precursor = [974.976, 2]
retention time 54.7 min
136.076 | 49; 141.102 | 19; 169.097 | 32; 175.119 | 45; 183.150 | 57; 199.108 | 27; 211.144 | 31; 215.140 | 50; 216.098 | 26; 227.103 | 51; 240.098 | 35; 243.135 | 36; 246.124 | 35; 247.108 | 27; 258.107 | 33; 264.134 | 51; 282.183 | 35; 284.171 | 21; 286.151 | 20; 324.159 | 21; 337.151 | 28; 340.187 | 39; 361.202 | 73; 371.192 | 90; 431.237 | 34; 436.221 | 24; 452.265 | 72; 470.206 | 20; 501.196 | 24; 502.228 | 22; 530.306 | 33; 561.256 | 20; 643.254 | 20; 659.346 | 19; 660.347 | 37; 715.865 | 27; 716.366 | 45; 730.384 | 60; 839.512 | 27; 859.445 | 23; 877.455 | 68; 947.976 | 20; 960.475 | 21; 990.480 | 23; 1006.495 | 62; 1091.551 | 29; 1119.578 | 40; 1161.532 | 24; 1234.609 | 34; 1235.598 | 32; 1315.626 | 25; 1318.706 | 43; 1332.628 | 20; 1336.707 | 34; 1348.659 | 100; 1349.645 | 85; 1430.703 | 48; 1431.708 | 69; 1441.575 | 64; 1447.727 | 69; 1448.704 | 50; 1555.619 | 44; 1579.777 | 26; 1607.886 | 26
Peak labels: {"y1": 175.119, "y3": 431.237, "y4": 530.306, "y5": 659.346, "y6": 730.384, "y7": 877.455, "y8": 1006.495, "y9": 1119.578, "y10": 1234.609, "y11": 1348.659, "y12": 1447.727, "b2": 243.135, "b3": 371.192, "b4": 502.228, "y2-17": 286.151, "y7-18": 859.445, "y12-17": 1430.703, "a2": 215.140, "y12-17 iso1": 1431.708}
First choice: IEQMVNDLEFAEVQQR (0.99)
Calculated monoisotopic mass: 1947.9360 Da | Share of listed intensity explained: 37% | Backbone bonds with an ion: 13 of 15 | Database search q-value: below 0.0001 | Neutral mass: 1947.937 Da | Residues whose order the peaks leave open: I1-E2

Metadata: The enzyme used for digestion was trypsin. Fragmented by HCD.